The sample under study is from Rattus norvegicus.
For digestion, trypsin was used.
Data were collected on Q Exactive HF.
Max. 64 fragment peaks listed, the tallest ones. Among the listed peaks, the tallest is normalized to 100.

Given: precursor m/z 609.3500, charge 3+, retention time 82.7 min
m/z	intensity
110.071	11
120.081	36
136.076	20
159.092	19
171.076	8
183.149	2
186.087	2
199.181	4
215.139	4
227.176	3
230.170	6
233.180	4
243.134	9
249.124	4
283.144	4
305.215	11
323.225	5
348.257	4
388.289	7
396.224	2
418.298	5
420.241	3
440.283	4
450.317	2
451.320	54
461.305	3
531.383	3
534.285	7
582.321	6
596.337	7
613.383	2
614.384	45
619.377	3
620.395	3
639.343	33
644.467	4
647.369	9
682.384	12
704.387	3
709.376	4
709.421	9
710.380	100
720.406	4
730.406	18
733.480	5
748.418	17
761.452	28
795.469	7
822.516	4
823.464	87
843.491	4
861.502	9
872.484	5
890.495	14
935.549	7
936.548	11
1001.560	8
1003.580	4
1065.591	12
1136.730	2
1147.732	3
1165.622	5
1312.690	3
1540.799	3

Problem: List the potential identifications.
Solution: [TMTpro]-YNGALLEFYK[TMTpro]
Confidence: 0.99

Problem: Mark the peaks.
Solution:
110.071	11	unassigned
120.081	36	imm(F)
136.076	20	imm(Y)
159.092	19	unassigned
171.076	8	unassigned
183.149	2	unassigned
186.087	2	unassigned
199.181	4	internal LL-CO
215.139	4	internal LE-CO
227.176	3	internal LL
230.170	6	unassigned
233.180	4	unassigned
243.134	9	internal LE
249.124	4	unassigned
283.144	4	unassigned
305.215	11	cleaved tag
323.225	5	unassigned
348.257	4	unassigned
388.289	7	unassigned
396.224	2	unassigned
418.298	5	unassigned
420.241	3	unassigned
440.283	4	a1
450.317	2	unassigned
451.320	54	y1
461.305	3	unassigned
531.383	3	unassigned
534.285	7	unassigned
582.321	6	b2
596.337	7	unassigned
613.383	2	unassigned
614.384	45	y2
619.377	3	unassigned
620.395	3	unassigned
639.343	33	b3
644.467	4	unassigned
647.369	9	unassigned
682.384	12	a4
704.387	3	unassigned
709.376	4	unassigned
709.421	9	unassigned
710.380	100	b4
720.406	4	unassigned
730.406	18	unassigned
733.480	5	unassigned
748.418	17	unassigned
761.452	28	y3
795.469	7	a5
822.516	4	unassigned
823.464	87	b5
843.491	4	unassigned
861.502	9	unassigned
872.484	5	y4-H2O
890.495	14	y4
935.549	7	unassigned
936.548	11	b6
1001.560	8	unassigned
1003.580	4	y5
1065.591	12	b7
1136.730	2	unassigned
1147.732	3	unassigned
1165.622	5	unassigned
1312.690	3	unassigned
1540.799	3	unassigned

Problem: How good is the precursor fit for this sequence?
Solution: Using the theoretical m/z of 609.3496, one obtains an error of +0.6 ppm.

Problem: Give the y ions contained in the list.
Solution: y1, y2, y3, y4 and y5.

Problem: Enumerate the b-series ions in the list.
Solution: b2, b3, b4, b5, b6 and b7.